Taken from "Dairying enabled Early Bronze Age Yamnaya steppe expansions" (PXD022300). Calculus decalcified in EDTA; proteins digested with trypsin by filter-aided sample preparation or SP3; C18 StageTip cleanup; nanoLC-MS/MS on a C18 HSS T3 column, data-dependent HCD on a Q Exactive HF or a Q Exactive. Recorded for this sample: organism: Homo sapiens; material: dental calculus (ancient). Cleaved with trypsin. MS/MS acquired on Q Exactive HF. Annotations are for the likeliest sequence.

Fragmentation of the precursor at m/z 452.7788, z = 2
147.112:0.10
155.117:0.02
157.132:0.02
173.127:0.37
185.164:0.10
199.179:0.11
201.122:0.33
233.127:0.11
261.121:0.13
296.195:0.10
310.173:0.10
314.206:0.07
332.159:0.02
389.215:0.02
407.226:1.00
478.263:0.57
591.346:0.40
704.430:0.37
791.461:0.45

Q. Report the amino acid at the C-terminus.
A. Lysine, written K.

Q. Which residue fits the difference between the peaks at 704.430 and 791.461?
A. The two peaks differ by 87.031; this matches serine (S), residue mass 87.032.

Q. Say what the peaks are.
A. 147.112 y1, 173.127 a2, 201.122 b2, 233.127 int. PY-28, 261.121 int. PY, 296.195 b3-18, 310.173 y2, 314.206 b3, 332.159 int. APY, 389.215 y3-18, 407.226 y3, 478.263 y4, 591.346 y5, 704.430 y6, 791.461 y7

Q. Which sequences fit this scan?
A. LSIIAPYK (99%)

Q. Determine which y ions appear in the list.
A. y1, y2, y3, y4, y5, y6 and y7.

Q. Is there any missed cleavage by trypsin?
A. No.

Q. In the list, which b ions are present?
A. b2 and b3.

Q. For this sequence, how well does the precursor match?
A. Theoretical m/z 452.7788; mass error +0.1 ppm.